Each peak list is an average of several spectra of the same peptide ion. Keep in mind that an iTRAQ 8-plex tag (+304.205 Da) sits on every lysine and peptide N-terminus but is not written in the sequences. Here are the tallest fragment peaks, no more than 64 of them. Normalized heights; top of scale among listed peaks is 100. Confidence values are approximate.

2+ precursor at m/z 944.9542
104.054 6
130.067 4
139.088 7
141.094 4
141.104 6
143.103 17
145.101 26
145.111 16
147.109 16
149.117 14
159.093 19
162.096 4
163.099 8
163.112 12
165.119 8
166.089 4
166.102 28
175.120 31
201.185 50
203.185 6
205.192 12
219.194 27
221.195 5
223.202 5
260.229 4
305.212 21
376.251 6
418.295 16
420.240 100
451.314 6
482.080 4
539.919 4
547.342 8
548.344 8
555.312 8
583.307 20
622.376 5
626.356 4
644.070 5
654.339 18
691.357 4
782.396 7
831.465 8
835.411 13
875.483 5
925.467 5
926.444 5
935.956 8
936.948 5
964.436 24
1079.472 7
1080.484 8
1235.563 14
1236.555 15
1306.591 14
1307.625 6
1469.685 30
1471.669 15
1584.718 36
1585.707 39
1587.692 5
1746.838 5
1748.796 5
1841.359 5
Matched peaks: 104.054: imm(M) | 175.120: y(1) | 305.212: intact tag | 420.240: b(1) | 555.312: a(2) | 583.307: b(2) | 626.356: a(3) | 654.339: b(3) | 835.411: y(8) | 925.467: b(6) | 935.956: precursor-H2O++ | 964.436: y(9) | 1079.472: y(10) | 1080.484: y(10) M+1 | 1235.563: y(12) | 1236.555: y(12) M+1 | 1306.591: y(13) | 1469.685: y(14)
Proposed peptide: DYAGVDEGMNGLSTR (near certain, 99%)
Mods: only the fixed ones; Formula: C71[13C]7H125N22[15N]O29S; Bond coverage: 7 of 14; From protein: Serine/threonine kinase YeaG (yeaG, P0ACY3); Species: Escherichia coli; Order not shown by the fragments: G4-V5, G8-T14

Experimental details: Organism(s): Escherichia coli. Fragmentation technique: HCD.